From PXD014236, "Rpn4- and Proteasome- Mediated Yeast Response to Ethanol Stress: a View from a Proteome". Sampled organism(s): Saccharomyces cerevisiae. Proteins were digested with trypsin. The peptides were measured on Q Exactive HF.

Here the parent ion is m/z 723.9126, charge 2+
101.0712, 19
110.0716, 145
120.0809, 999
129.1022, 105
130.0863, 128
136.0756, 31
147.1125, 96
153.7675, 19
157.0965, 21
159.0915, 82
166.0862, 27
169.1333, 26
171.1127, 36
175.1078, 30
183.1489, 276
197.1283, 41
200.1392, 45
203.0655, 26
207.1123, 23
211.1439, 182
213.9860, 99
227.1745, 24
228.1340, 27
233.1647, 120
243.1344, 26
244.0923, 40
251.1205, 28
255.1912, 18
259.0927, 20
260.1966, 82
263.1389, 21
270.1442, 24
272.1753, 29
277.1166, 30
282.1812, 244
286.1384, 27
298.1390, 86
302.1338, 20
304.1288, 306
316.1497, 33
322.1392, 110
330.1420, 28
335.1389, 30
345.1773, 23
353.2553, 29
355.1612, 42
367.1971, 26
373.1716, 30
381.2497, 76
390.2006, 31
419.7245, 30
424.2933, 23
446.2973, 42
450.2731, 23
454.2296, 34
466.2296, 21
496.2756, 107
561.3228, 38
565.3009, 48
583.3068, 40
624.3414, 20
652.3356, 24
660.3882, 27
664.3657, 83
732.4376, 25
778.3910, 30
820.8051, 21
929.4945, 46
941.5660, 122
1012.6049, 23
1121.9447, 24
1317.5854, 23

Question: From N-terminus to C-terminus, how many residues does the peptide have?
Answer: 14 residues long.

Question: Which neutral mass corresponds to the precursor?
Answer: 1445.811 Da, where the mass equals 2 times (m/z − 1.00728).

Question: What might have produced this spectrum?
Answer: {"SSFLAPLAVDSVLK": "almost certain"}

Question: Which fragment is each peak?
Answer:
120.0809: Imm-F
304.1288: b3-H2O
282.1812: internal-LAP
130.0863: y1-NH3
941.5660: y9
322.1392: b3
496.2756: internal-PLAVD
129.1022: y1-H2O
147.1125: y1
260.1966: y2
381.2497: internal-PLAV
446.2973: y4
583.3068: internal-PLAVDS
561.3228: y5
373.1716: internal-AVDS
660.3882: y6
286.1384: internal-AVD
1012.6049: y10
302.1338: internal-VDS

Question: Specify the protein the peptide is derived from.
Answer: T-complex protein 1 subunit delta (CCT4, P39078), residues 167 to 180.

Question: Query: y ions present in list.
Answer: y1, y2, y4, y5, y6, y9 and y10.

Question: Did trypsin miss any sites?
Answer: None were missed.